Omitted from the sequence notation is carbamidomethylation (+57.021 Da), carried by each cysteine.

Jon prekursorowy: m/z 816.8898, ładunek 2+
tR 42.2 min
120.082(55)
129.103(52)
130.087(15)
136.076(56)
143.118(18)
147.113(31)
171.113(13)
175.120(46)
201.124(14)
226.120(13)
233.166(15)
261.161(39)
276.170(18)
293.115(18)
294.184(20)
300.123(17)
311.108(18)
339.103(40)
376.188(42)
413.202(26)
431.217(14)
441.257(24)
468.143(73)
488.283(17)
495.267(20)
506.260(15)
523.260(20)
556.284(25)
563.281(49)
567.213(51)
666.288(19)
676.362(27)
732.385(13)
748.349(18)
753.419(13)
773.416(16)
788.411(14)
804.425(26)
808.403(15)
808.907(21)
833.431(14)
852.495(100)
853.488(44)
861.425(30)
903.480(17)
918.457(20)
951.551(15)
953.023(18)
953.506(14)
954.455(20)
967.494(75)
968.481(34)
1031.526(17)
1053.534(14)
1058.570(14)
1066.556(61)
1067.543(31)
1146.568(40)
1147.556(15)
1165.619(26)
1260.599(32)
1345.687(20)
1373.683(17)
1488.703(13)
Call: (fo)-M(ox)YEVVYQIGTETR
Match probability: 85%
Alternative assignments: another sequence or form (15%)
Formula: C71H109N17O25S
Matched intensity: 34%
Backbone bonds with an ion: 10 of 12
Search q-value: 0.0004
Protein match: Prenylcysteine oxidase 1 (PCYOX1, Q9UHG3)
Organism: Homo sapiens
Neutral mass: 1631.765 Da
Assignments:
| m/z | ion |
|---|---|
| 136.076 | imm(Y) |
| 175.120 | y1 |
| 276.170 | y2 |
| 311.108 | a2 |
| 339.103 | b2 |
| 468.143 | b3 |
| 506.260 | y4 |
| 563.281 | y5 |
| 567.213 | b4 |
| 666.288 | b5 |
| 676.362 | y6 |
| 804.425 | y7 |
| 967.494 | y8 |
| 1066.556 | y9 |
| 1165.619 | y10 |

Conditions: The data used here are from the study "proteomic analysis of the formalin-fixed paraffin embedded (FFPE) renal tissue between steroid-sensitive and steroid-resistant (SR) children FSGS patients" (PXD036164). The sample derives from Homo sapiens. The sample: material: kidney biopsy, formalin-fixed paraffin-embedded; clinical group: focal segmental glomerulosclerosis (children). The peptides result from digestion with trypsin. Measured on Q Exactive HF (HCD).